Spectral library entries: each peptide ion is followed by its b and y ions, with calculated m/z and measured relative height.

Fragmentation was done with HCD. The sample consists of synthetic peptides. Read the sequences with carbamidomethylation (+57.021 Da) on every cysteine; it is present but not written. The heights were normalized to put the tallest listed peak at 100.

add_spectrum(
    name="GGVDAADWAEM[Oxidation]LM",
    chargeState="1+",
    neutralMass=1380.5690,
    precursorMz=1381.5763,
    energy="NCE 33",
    Mz=np.array([263.142, 329.146, 400.183, 410.178, 471.220, 586.247, 772.326, 843.363, 972.406]),
    h=np.array([41, 100, 84, 69, 67, 85, 62, 66, 53]),
    ann=["y2", "b4", "b5", "y3", "b6", "b7", "b8", "b9", "b10"]
)

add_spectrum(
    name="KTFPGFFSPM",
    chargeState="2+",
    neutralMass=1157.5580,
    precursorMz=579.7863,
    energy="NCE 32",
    Mz=np.array([150.058, 230.150, 247.111, 334.143, 377.218, 456.734, 531.293, 678.361, 782.354, 825.429, 912.461, 929.423]),
    h=np.array([3, 1, 100, 11, 4, 1, 2, 8, 5, 5, 15, 1]),
    ann=["y1", "b2", "y2", "y3", "b3", "b8 2+", "b5", "b6", "y7", "b7", "b8", "y8"]
)

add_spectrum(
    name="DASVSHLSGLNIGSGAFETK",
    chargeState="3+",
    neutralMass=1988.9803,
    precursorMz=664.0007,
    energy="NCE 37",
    Mz=np.array([147.113, 187.071, 248.160, 274.103, 373.172, 377.203, 460.204, 524.271, 541.267, 595.309, 597.263, 652.330, 710.347, 739.362, 796.384, 797.379, 809.415, 854.400, 909.468, 967.484, 1023.511, 1081.527, 1193.616]),
    h=np.array([17, 27, 47, 10, 2, 20, 3, 33, 3, 17, 21, 32, 39, 33, 100, 55, 3, 32, 12, 27, 5, 45, 3]),
    ann=["y1", "b2", "y2", "b3", "b4", "y3", "b5", "y4", "b11 2+", "y5", "b6", "y6", "b7", "y7", "y8", "b8", "y16 2+", "b9", "y9", "b10", "y10", "b11", "y12"]
)

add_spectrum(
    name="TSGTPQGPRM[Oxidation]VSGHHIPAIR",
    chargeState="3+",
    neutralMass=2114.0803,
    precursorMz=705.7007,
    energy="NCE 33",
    Mz=np.array([175.119, 189.087, 246.108, 347.156, 353.722, 422.251, 456.293, 705.333, 772.417, 773.863, 884.973, 964.008, 1007.524]),
    h=np.array([11, 11, 3, 3, 9, 3, 39, 100, 8, 6, 28, 6, 3]),
    ann=["y1", "b2", "b3", "b4", "y6 2+", "y7 2+", "y4", "b14 2+", "y14 2+", "b15 2+", "y16 2+", "y18 2+", "y19 2+"]
)

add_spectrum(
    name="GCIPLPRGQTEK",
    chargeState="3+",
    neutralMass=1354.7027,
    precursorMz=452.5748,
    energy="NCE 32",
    Mz=np.array([147.113, 218.059, 276.155, 331.143, 377.203, 408.222, 426.231, 464.764, 513.291, 562.283, 569.833, 649.848, 718.384, 815.437, 928.521, 1025.574]),
    h=np.array([11, 55, 2, 2, 2, 15, 1, 7, 100, 2, 18, 1, 1, 35, 5, 3]),
    ann=["y1", "b2", "y2", "b3", "y3", "y7 2+", "b8 2+", "y8 2+", "y9 2+", "y5", "y10 2+", "y11 2+", "y6", "y7", "y8", "y9"]
)

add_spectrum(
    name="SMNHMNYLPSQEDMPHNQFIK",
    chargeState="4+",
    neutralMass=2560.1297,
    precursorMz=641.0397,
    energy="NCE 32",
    Mz=np.array([147.113, 219.080, 260.197, 268.166, 358.136, 393.716, 407.265, 439.668, 442.243, 470.182, 507.763, 524.249, 535.324, 565.277, 601.222, 629.798, 638.264, 649.367, 693.827, 715.265, 737.343, 785.870, 878.328, 883.478, 991.412, 1014.519, 1129.546, 1258.589, 1473.679]),
    h=np.array([27, 4, 11, 3, 4, 3, 10, 12, 4, 8, 7, 22, 6, 3, 13, 3, 3, 15, 5, 42, 23, 72, 100, 52, 14, 16, 9, 7, 3]),
    ann=["y1", "b2", "y2", "y4 2+", "b6 2+", "y6 2+", "y3", "b7 2+", "y7 2+", "b4", "y8 2+", "y13 3+", "y4", "y9 2+", "b5", "y10 2+", "b16 3+", "y5", "y11 2+", "b6", "y12 2+", "y13 2+", "b7", "y7", "b8", "y8", "y9", "y10", "y12"]
)

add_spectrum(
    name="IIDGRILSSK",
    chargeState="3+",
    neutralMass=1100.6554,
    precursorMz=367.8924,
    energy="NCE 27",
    Mz=np.array([147.113, 227.175, 234.145, 278.166, 321.177, 342.202, 380.737, 434.261, 438.251, 494.793, 547.345, 555.325, 668.409, 760.468, 875.495]),
    h=np.array([9, 4, 7, 1, 6, 1, 43, 2, 100, 93, 1, 6, 3, 3, 6]),
    ann=["y1", "b2", "y2", "b5 2+", "y3", "b3", "y7 2+", "y4", "y8 2+", "y9 2+", "y5", "b5", "b6", "y7", "y8"]
)

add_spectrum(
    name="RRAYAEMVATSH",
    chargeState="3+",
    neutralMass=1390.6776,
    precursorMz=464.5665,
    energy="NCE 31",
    Mz=np.array([156.077, 243.109, 309.677, 344.156, 374.198, 415.194, 439.719, 489.253, 514.262, 524.771, 575.295, 618.811, 645.302, 747.390]),
    h=np.array([100, 14, 2, 4, 15, 5, 12, 19, 4, 26, 20, 22, 3, 2]),
    ann=["y1", "y2", "b5 2+", "y3", "b6 2+", "y4", "b7 2+", "b8 2+", "y5", "b9 2+", "b10 2+", "b11 2+", "y6", "b6"]
)

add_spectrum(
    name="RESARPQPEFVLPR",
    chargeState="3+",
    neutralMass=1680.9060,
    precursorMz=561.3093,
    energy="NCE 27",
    Mz=np.array([175.119, 272.172, 286.151, 300.664, 385.256, 413.220, 429.248, 444.220, 484.324, 526.268, 541.803, 599.802, 631.393, 649.336, 655.372, 697.374, 698.888, 705.878, 754.404, 760.435, 763.410, 857.488, 1082.599]),
    h=np.array([27, 10, 4, 36, 5, 15, 14, 3, 8, 27, 12, 11, 28, 31, 7, 6, 17, 100, 31, 6, 50, 39, 9]),
    ann=["y1", "y2", "b2", "b5 2+", "y3", "b7 2+", "y7 2+", "b4", "y4", "b9 2+", "y9 2+", "b10 2+", "y5", "b11 2+", "y11 2+", "b6", "y12 2+", "b12 2+", "b13 2+", "y6", "y13 2+", "y7", "y9"]
)

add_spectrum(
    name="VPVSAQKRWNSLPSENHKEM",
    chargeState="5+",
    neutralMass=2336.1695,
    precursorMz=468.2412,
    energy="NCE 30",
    Mz=np.array([150.058, 197.128, 272.631, 279.101, 296.197, 324.480, 329.652, 394.174, 407.196, 437.690, 486.216, 542.758, 544.255, 585.958, 627.341, 628.644, 652.323, 658.298, 681.334, 714.357, 787.340, 874.372, 942.463, 971.425]),
    h=np.array([12, 28, 3, 3, 1, 4, 7, 2, 11, 5, 100, 1, 9, 1, 5, 1, 5, 8, 28, 9, 5, 12, 2, 31]),
    ann=["y1", "b2", "y4 2+", "y2", "b3", "y8 3+", "y5 2+", "y6 2+", "y3", "y7 2+", "y8 2+", "y9 2+", "y4", "y14 3+", "b11 2+", "y15 3+", "y16 3+", "y5", "y17 3+", "y18 3+", "y6", "y7", "y15 2+", "y8"]
)

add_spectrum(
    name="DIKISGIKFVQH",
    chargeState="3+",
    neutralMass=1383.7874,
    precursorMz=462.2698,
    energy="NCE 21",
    Mz=np.array([156.077, 229.118, 265.640, 284.135, 329.687, 357.213, 383.204, 386.229, 428.269, 458.256, 470.297, 501.803, 514.798, 530.272, 551.337, 557.329, 578.846, 614.351, 615.366, 658.367, 727.435, 855.530, 915.505]),
    h=np.array([38, 13, 3, 3, 10, 1, 6, 10, 2, 7, 4, 4, 30, 22, 2, 2, 100, 6, 16, 4, 11, 2, 1]),
    ann=["y1", "b2", "y4 2+", "y2", "y5 2+", "b3", "y3", "y6 2+", "b8 2+", "y8 2+", "b4", "b9 2+", "y9 2+", "y4", "b10 2+", "b5", "y10 2+", "b6", "b11 2+", "y5", "b7", "b8", "y8"]
)